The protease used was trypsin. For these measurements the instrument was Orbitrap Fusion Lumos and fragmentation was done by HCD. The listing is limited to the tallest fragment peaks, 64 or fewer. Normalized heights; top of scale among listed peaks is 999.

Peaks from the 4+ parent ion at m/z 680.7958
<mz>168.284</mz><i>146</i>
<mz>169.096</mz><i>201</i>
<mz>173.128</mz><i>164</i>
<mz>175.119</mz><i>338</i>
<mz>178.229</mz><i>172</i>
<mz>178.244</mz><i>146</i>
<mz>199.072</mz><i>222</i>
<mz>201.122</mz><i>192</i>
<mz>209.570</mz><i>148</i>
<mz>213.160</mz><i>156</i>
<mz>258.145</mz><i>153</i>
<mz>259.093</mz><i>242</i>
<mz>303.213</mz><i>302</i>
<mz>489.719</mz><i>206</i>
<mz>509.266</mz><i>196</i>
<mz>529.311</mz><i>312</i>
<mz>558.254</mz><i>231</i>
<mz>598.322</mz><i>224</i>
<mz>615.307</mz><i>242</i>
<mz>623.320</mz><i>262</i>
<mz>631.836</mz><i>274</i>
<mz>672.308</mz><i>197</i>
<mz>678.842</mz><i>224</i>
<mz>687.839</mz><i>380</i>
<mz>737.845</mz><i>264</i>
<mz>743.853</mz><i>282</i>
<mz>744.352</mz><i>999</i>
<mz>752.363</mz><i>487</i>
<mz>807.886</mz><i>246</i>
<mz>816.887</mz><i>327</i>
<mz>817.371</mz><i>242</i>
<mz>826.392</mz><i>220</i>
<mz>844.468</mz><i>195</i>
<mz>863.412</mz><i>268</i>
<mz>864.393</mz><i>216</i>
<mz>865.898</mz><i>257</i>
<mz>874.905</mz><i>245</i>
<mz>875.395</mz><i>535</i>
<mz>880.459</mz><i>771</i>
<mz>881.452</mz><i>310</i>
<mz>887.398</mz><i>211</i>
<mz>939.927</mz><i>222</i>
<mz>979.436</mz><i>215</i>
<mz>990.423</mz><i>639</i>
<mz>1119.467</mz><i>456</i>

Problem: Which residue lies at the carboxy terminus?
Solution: Residue: arginine (R).

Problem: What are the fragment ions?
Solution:
173.128 int(SL-CO)
175.119 y1
199.072 b2-H2O
201.122 int(SL)
258.145 int(EK)
259.093 int(EE)
303.213 y2
489.719 y8 2+
509.266 y9-H3PO4 2+
529.311 y4
558.254 y9 2+
598.322 y5-H3PO4
615.307 b5
623.320 y11-H3PO4 2+
672.308 y11 2+
687.839 y12-H3PO4 2+
744.352 b6
752.363 y13-H3PO4 2+
816.887 y14-H3PO4 2+
875.395 b7
880.459 y8-H3PO4
939.927 y16-H3PO4 2+
990.423 b8
1119.467 b9

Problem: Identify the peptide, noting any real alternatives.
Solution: [+42.0106]-SSLREEMDEEELDHPNAS[+79.9663]PEKR - secure, 99%

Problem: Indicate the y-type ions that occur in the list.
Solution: y1, y2, y4, y8, y9 and y11.

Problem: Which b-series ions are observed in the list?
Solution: b5, b6, b7, b8 and b9.

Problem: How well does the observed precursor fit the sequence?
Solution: The calculated m/z equals 680.7931; accordingly, the error equals +4.0 ppm.